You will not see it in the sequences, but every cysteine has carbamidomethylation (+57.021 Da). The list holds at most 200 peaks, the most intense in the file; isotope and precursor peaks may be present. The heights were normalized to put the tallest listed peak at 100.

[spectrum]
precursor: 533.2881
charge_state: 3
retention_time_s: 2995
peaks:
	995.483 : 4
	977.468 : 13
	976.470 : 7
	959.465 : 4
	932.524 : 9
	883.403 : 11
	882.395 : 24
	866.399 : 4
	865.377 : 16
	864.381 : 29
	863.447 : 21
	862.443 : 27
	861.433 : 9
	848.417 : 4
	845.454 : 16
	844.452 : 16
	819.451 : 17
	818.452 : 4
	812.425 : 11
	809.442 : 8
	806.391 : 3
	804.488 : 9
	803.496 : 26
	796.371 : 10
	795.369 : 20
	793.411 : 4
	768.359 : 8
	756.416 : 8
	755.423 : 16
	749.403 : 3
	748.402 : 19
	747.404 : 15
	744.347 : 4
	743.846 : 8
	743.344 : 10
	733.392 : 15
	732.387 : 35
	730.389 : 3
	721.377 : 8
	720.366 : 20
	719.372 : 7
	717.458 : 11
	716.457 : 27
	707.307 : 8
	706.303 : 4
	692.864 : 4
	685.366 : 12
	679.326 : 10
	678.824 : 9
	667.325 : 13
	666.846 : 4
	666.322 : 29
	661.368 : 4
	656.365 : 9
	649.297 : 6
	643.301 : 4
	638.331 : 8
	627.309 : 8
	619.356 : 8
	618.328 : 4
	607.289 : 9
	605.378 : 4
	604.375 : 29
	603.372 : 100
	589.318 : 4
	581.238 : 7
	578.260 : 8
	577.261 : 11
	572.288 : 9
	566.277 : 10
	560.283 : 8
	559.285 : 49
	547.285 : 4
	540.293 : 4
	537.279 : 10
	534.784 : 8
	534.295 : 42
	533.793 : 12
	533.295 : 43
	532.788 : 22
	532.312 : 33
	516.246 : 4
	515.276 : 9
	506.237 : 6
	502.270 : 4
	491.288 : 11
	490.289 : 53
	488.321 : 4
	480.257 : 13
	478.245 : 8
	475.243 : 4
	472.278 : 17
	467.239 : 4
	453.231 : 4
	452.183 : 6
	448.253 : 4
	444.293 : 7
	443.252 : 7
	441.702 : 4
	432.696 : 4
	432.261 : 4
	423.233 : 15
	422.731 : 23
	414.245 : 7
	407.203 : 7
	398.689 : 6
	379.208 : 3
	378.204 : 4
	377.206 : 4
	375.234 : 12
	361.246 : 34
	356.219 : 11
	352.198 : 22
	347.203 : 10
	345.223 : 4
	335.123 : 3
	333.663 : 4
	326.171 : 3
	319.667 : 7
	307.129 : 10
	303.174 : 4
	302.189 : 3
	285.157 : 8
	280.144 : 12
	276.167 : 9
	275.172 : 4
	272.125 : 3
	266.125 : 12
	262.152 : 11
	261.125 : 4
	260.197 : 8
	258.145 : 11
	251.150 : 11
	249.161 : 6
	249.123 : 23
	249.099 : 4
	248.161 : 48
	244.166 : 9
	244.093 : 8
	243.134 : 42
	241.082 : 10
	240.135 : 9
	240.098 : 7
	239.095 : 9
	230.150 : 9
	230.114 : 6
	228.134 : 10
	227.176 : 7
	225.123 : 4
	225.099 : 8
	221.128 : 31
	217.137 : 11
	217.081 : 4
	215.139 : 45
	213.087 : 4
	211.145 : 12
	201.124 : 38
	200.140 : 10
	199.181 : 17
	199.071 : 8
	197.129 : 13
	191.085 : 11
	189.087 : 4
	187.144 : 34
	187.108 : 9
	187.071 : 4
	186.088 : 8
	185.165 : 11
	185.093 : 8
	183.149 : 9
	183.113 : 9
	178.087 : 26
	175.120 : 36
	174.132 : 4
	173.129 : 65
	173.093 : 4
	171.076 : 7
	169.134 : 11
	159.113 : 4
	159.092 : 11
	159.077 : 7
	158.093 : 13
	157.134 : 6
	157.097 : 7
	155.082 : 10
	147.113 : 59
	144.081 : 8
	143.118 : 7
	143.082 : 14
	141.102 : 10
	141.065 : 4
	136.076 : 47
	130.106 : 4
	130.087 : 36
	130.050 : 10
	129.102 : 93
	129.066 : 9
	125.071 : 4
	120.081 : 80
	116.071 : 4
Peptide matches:
1) TLHQGEESLLELTK	near certain, 99%
PTMs: none
Theoretical neutral mass: 1596.8359 Da
Intensity explained: 35%
Backbone bonds with an ion: 12 of 13
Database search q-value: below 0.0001
Organism: Homo sapiens
Measured neutral mass: 1596.842 Da
Matched peaks:
147.11: y1
248.16: y2
361.25: y3
490.29: y4
603.37: y5
302.19: y5(2+)
716.46: y6
803.50: y7
932.52: y8
215.14: b2
352.20: b3
480.26: b4
537.28: b5
666.32: b6
333.66: b6(2+)
795.37: b7
882.40: b8
441.70: b8(2+)
995.48: b9
129.10: y1-H2O
130.09: y1-NH3
230.15: y2-H2O
116.07: y2-NH3(2+)
472.28: y4-H2O
197.13: b2-H2O
649.30: b6-NH3
864.38: b8-H2O
432.70: b8-H2O(2+)
977.47: b9-H2O
666.85: b12-H2O(2+)
187.14: a2
638.33: a6
356.22: int. LLE
379.21: int. LHQ
443.25: int. ESLL
130.11: y1-H2O M+1
491.29: y4 M+1
604.38: y5 M+1
605.38: y5 M+2
667.33: b6 M+1
717.46: y6 M+1
796.37: b7 M+1
865.38: b8-H2O M+1
883.40: b8 M+1
Probably co-isolated: SINEMLLSR (2+, m/z 531.79): y1 175.12, b2 201.12, y2 262.15, y3 375.23, y4 488.32, y6 748.40, y7 862.44

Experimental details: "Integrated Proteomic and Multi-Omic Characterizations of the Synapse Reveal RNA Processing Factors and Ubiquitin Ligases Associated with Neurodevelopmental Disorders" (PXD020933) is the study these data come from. Species listed for the study: Homo sapiens and Mus musculus. Sample details: strain: hiPSC-derived induced neurons; material: induced neurons; time: 3 weeks; extract: postsynaptic density fraction. Enzyme: trypsin. Acquired on Q Exactive with HCD.